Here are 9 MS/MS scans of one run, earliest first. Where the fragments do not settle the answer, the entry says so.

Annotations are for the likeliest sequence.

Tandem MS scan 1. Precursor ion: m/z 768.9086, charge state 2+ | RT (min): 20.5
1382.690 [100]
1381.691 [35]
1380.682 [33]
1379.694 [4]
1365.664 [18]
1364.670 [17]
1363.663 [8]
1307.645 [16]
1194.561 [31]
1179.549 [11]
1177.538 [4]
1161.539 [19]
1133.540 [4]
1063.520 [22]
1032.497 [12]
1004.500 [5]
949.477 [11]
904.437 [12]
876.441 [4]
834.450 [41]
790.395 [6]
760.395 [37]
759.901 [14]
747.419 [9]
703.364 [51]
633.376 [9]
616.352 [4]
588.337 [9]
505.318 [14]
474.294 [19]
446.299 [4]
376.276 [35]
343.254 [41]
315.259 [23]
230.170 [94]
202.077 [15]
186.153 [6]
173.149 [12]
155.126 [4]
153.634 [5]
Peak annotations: {"376.276": "y1 +K[TMT6plex]", "505.318": "y2 +E", "759.901": "precursor-NH3++", "230.170": "whole tag"}
Assignment: [TMT6plex]-VMTPDGGGSEK[TMT6plex] picked at isotope +1
Reliability: 0.25
Also possible: [TMT6plex]-IDNM[Oxidation]QNAEK[TMT6plex] - 0.10
More than one sequence is compatible with the scan.
Precursor neutral mass: 1535.803 Da (M+1 peak)

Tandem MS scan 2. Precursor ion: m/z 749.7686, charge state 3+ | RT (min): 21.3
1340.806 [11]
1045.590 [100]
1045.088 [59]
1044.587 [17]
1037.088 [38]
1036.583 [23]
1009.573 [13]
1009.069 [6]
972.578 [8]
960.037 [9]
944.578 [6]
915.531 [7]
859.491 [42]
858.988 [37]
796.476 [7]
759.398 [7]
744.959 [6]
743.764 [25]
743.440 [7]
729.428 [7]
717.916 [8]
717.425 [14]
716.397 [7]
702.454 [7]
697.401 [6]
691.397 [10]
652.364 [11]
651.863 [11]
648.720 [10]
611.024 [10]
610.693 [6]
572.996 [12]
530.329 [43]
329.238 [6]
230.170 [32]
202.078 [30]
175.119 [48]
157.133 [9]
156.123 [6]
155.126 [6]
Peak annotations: {"175.119": "y1 +R", "530.329": "y4 +LIE", "759.398": "y6 +ND", "651.863": "y9++ +GK[TMT6plex]E", "329.238": "b1 +[TMT6plex]-V", "944.578": "b4 +K[TMT6plex]EE", "858.988": "b9++", "915.531": "b10++ +L", "743.764": "precursor-NH3+++", "230.170": "whole tag", "652.364": "y9++ 13C", "859.491": "b9++ 13C"}
Assignment: [TMT6plex]-VK[TMT6plex]EEGK[TMT6plex]ENDLIER picked at isotope +1
Reliability: 0.99
Backbone bonds with an ion: 6 of 12
Precursor neutral mass: 2246.284 Da (M+1 peak)

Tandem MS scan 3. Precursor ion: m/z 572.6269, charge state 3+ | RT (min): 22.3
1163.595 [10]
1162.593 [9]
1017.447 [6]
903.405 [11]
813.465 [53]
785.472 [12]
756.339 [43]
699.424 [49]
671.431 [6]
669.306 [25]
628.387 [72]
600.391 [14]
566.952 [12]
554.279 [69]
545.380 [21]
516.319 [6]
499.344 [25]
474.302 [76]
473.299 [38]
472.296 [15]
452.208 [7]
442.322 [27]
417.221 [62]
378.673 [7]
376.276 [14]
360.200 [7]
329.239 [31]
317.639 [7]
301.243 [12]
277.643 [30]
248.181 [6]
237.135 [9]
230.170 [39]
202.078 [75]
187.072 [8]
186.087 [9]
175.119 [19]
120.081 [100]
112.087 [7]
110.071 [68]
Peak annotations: {"175.119": "y1 +R", "360.200": "y3 +AN", "417.221": "y4 +G", "554.279": "y5 +H", "277.643": "y5++", "669.306": "y6 +D", "756.339": "y7 +S", "378.673": "y7++", "903.405": "y8 +F", "452.208": "y8++", "1017.447": "y9 +N", "329.239": "b1 +[TMT6plex]-V", "442.322": "b2 +I", "499.344": "b3 +G", "628.387": "b4 +E", "699.424": "b5 +A", "813.465": "b6 +N", "1162.593": "b9 +FSD", "301.243": "a1", "600.391": "a4", "671.431": "a5", "785.472": "a6", "566.952": "precursor-NH3+++", "186.087": "internal AN", "187.072": "internal GE", "110.071": "Imm-H", "112.087": "Imm-R-NH3", "120.081": "Imm-F", "230.170": "whole tag", "1163.595": "b9 13C"}
Assignment: [TMT6plex]-VIGEANFSDHGANR
Reliability: 0.99
Precursor mass error: -0.1 ppm
Backbone bonds with an ion: 12 of 13
Precursor neutral mass: 1714.859 Da

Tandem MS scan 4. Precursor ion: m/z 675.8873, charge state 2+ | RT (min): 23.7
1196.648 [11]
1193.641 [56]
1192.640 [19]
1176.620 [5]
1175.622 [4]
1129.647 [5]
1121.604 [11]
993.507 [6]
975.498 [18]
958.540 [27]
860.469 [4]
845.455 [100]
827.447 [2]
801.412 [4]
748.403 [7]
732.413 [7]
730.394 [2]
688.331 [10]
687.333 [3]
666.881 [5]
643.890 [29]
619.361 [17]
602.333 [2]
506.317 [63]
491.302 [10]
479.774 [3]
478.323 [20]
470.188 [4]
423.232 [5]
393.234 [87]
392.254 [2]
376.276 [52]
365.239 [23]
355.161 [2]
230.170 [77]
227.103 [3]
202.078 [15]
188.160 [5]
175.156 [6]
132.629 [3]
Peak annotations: {"376.276": "y1 +K[TMT6plex]", "491.302": "y2 +D", "619.361": "y3 +Q", "748.403": "y4 +E", "845.455": "y5 +P", "423.232": "y5++", "958.540": "y6 +L", "479.774": "y6++", "393.234": "b1 +[TMT6plex]-Y", "506.317": "b2 +L", "732.413": "b4 +PE", "860.469": "b5 +Q", "975.498": "b6 +D", "602.333": "y3-NH3", "730.394": "y4-H2O", "827.447": "y5-H2O", "365.239": "a1", "478.323": "a2", "666.881": "precursor-H2O++", "227.103": "internal PE", "355.161": "internal PEQ", "470.188": "internal PEQD", "230.170": "whole tag"}
Assignment: [TMT6plex]-YLPEQDK[TMT6plex]
Reliability: 0.99
Precursor mass error: +0.3 ppm
Backbone bonds with an ion: 6 of 6
Precursor neutral mass: 1349.760 Da

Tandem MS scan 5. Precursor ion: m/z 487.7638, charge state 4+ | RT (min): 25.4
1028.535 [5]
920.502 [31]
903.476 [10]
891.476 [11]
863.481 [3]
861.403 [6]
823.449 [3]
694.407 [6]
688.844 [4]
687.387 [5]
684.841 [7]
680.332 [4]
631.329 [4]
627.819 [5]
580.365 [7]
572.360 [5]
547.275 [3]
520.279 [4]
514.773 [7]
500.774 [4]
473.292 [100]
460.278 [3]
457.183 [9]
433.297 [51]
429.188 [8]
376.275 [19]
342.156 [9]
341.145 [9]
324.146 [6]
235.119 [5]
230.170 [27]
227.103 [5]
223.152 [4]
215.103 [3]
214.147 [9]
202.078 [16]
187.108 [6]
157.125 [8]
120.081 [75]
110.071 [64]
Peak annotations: {"376.275": "y1 +K[TMT6plex]", "433.297": "y2 +G", "580.365": "y3 +F", "694.407": "y4 +N", "823.449": "y5 +E", "920.502": "y6 +P", "631.329": "y9++ +GFH", "688.844": "y10++ +D", "473.292": "b2 +K[TMT6plex]D", "572.360": "b3 +V", "687.387": "b4 +D", "891.476": "b6 +GF", "1028.535": "b7 +H", "514.773": "b7++", "627.819": "b9++ +PE", "684.841": "b10++ +N", "903.476": "y6-NH3", "520.279": "y7-H2O++", "680.332": "y10-NH3++", "863.481": "a6", "187.108": "internal DV-CO", "215.103": "internal DV", "227.103": "internal PE", "235.119": "internal HP", "341.145": "internal PEN", "342.156": "internal GFH", "457.183": "internal DGFH", "110.071": "Imm-H", "120.081": "Imm-F", "230.170": "whole tag"}
Assignment: K[TMT6plex]DVDGFHPENFGK[TMT6plex]
Reliability: 0.90
Also possible: [TMT6plex]-KDVDGFHPENFGK[TMT6plex] - 0.10
Localization is not certain.
Precursor mass error: +0.3 ppm
Backbone bonds with an ion: 10 of 12
Precursor neutral mass: 1947.026 Da

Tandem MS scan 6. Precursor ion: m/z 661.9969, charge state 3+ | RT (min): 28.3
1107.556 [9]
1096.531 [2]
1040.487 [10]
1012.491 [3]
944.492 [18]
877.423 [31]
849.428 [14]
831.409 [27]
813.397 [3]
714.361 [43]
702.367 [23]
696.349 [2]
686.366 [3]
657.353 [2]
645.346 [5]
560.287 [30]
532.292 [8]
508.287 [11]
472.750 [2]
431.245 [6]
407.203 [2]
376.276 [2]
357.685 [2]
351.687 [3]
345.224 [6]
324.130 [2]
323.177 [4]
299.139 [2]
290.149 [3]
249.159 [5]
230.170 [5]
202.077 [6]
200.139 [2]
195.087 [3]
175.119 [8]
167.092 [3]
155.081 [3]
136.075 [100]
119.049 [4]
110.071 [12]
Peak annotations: {"175.119": "y1 +R", "345.224": "y3 +GI", "508.287": "y4 +Y", "645.346": "y5 +H", "323.177": "y5++", "702.367": "y6 +G", "351.687": "y6++", "831.409": "y7 +E", "944.492": "y8 +L", "472.750": "y8++", "1107.556": "y9 +Y", "431.245": "b2 +[TMT6plex]-SN", "560.287": "b3 +E", "714.361": "b5 +PG", "877.423": "b6 +Y", "1040.487": "b7 +Y", "813.397": "y7-H2O", "407.203": "y7-H2O++", "696.349": "b5-H2O", "532.292": "a3", "686.366": "a5", "849.428": "a6", "1012.491": "a7", "155.081": "internal PG", "167.092": "internal GH-CO", "195.087": "internal GH", "324.130": "internal EGH", "110.071": "Imm-H", "136.075": "Imm-Y", "230.170": "whole tag"}
Assignment: [TMT6plex]-SNEPGYYLEGHYGIR
Reliability: 0.99
Precursor mass error: -0.0 ppm
Backbone bonds with an ion: 11 of 14
Precursor neutral mass: 1982.969 Da

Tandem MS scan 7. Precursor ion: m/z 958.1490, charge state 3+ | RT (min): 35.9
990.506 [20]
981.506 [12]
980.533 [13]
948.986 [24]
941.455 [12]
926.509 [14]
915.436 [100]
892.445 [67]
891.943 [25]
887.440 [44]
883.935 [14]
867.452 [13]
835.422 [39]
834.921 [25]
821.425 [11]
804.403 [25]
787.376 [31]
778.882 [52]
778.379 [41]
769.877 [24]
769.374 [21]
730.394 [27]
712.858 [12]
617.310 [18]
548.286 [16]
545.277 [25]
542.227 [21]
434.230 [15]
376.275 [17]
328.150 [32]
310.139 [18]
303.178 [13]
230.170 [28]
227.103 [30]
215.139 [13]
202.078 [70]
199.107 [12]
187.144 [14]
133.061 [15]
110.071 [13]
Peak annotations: {"133.061": "y1 +N", "617.310": "b4", "730.394": "b5 +I", "867.452": "b6 +H", "434.230": "b6++", "980.533": "b7 +L", "548.286": "b8++ +D", "778.379": "b13++", "834.921": "b14++ +I", "891.943": "b15++ +N", "769.374": "b13-H2O++", "310.139": "internal PET-H2O", "328.150": "internal PET", "110.071": "Imm-H", "230.170": "whole tag", "769.877": "b13-H2O++ 13C", "778.882": "b13++ 13C", "835.422": "b14++ 13C"}
Assignment: [TMT6plex]-SGNEIHLDTTGSNINITAPETMTLN
Reliability: 0.90
Precursor mass error: +4.5 ppm
Backbone bonds with an ion: 9 of 24
Precursor neutral mass: 2871.425 Da

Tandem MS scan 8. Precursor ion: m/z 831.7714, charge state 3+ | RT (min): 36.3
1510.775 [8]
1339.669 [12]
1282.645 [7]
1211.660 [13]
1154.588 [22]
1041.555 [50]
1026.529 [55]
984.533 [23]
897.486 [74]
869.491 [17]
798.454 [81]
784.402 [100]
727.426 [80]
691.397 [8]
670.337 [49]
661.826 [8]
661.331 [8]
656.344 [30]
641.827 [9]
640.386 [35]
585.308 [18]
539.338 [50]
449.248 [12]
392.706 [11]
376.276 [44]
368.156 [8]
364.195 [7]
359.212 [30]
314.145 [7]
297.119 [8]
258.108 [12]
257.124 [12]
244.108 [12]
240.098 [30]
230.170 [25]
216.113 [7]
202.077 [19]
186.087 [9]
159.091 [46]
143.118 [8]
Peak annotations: {"376.276": "y1 +K[TMT6plex]", "539.338": "y2 +Y", "640.386": "y3 +T", "798.454": "y5 +AS", "984.533": "y6 +W", "1041.555": "y7 +G", "1211.660": "y9 +GL", "359.212": "b1 +[TMT6plex]-E", "656.344": "b4 +PE[Methyl]G", "784.402": "b6 +AG", "897.486": "b7 +I", "1026.529": "b8 +E", "1154.588": "b9 +Q", "1282.645": "b10 +Q", "1339.669": "b11 +G", "869.491": "a7", "186.087": "internal QG", "216.113": "internal GW-CO", "240.098": "internal EQ-H2O", "244.108": "internal GW", "257.124": "internal QQ", "258.108": "internal EQ", "314.145": "internal QQG", "159.091": "Imm-W", "230.170": "whole tag"}
Assignment: [TMT6plex]-EPE[Methyl]GAGIEQQGLGWASTYK[TMT6plex]
Reliability: 0.45
Precursor neutral mass: 2492.292 Da

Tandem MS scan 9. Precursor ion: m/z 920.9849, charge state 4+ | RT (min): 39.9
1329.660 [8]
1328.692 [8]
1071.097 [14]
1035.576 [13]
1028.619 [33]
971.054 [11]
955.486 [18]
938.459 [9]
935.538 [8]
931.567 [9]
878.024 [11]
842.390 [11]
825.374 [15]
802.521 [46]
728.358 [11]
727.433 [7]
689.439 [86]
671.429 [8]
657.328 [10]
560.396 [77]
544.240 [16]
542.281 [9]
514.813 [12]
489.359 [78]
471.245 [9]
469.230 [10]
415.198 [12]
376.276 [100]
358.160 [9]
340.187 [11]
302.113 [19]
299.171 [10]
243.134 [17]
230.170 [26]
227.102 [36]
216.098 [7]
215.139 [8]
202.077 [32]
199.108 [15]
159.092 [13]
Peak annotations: {"376.276": "y1 +K[TMT6plex]", "489.359": "y2 +L", "560.396": "y3 +A", "689.439": "y4 +E", "802.521": "y5 +I", "931.567": "y6 +E", "1028.619": "y7 +P", "514.813": "y7++", "878.024": "y12++", "935.538": "y13++ +D", "971.054": "y14++ +A", "1035.576": "y15++ +E", "1071.097": "y16++ +A", "302.113": "b2 +WD", "415.198": "b3 +L", "544.240": "b4 +E", "657.328": "b5 +L", "728.358": "b6 +A", "955.486": "b8 +NI", "671.429": "y4-H2O", "825.374": "b7-NH3", "938.459": "b8-NH3", "199.108": "internal PT", "215.139": "internal LE-CO", "216.098": "internal SQ", "227.102": "internal PE", "243.134": "internal LE", "299.171": "internal LAN", "340.187": "internal PEI", "358.160": "internal DLE", "469.230": "internal PEIE", "471.245": "internal DLEL", "159.092": "Imm-W", "230.170": "whole tag"}
Assignment: WDLELANIAGGGGASQAEADK[TMT6plex]GPTNPEIEALK[TMT6plex]
Reliability: 0.99
Precursor mass error: +0.2 ppm
Backbone bonds with an ion: 18 of 31
Precursor neutral mass: 3679.910 Da

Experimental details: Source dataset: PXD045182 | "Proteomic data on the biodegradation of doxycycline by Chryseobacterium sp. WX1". Taxon: Chryseobacterium sp. P567. Conditions of this sample: strain: WX1; material: cells; time: 24 h; medium: doxycycline degradation medium. The peptides result from digestion with trypsin. The mass spectrometer used was Orbitrap Exploris 480, with HCD as the fragmentation method.